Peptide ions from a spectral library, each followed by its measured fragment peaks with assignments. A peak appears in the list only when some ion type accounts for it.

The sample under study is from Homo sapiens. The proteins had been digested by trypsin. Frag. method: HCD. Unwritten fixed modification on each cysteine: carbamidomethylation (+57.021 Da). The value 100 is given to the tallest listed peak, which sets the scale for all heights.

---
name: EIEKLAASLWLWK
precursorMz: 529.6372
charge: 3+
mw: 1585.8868
Mz: [102.056,129.103,130.086,147.113,159.092,173.129,201.124,215.139,225.123,240.135,258.145,272.176,300.171,308.166,316.165,333.192,371.230,387.204,446.276,482.264,595.346,632.356,666.383,737.414,745.441,832.470,903.510]
I: [15.5,68.2,16.5,31.5,100.0,22.3,7.6,29.5,7.1,25.2,7.9,28.0,32.5,4.8,12.2,70.7,4.9,10.8,34.2,11.6,31.3,46.9,17.1,5.3,8.6,12.1,5.4]
label: ["a1","y1-H2O","y1-NH3","y1","imm(W)","internal SL-CO","internal SL","a2","b2-H2O","internal EK-H2O","internal EK","internal LW-CO","internal LW","y4-NH3++","y2-NH3","y2","internal IEK","internal SLW","y3","b4-H2O","b5-H2O","y4","b6-H2O","b7-H2O","y5","y6","y7"]
Confidence in the match: 99%

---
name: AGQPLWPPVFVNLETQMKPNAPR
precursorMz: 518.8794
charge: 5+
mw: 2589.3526
Mz: [120.081,129.066,159.092,169.134,183.150,186.088,197.129,211.144,214.119,219.150,230.114,247.145,257.125,260.143,272.172,294.182,341.704,344.198,354.178,361.190,397.224,407.225,441.251,450.235,462.743,467.262,494.277,521.778,540.322,554.306,577.293,586.298,636.316,642.840,646.682,653.342,654.358,682.405,690.400,690.856,691.352,699.862,749.395,750.398,813.441,822.933,823.431,941.500,1042.549,1171.592]
I: [19.9,8.0,38.5,18.0,9.8,6.3,12.8,10.2,4.6,9.5,14.5,6.0,11.7,7.6,9.8,10.7,4.6,6.5,6.0,5.9,12.7,4.7,17.7,5.3,13.4,16.3,6.1,40.0,9.9,100.0,11.2,15.9,4.7,7.2,9.5,22.5,29.2,19.3,6.3,6.1,6.3,9.7,4.9,5.8,23.5,8.5,9.8,5.9,7.0,4.9]
label: ["imm(F)","b2","imm(W)","internal PV-CO","internal PL-CO","internal GQ","internal PV","internal PL","internal VN","internal VF-CO","internal TQ","internal VF","b3","internal MK","y2","internal PPV","y6++","internal PVF","b4","internal FVN","internal PLW","y7++","internal PPVF","b5-NH3","y8-NH3++","b5","internal PLWP","y9++","internal PPVFV","y5","y10-H2O++","y10++","b6-NH3","y11++","y17+++","b6","internal PPVFVN","y6","internal PLWPPV","y12-H2O++","y12-NH3++","y12++","y13++","b7","y7","y14++","y14++ isotope","y8","y9","y10"]
Confidence in the match: 99%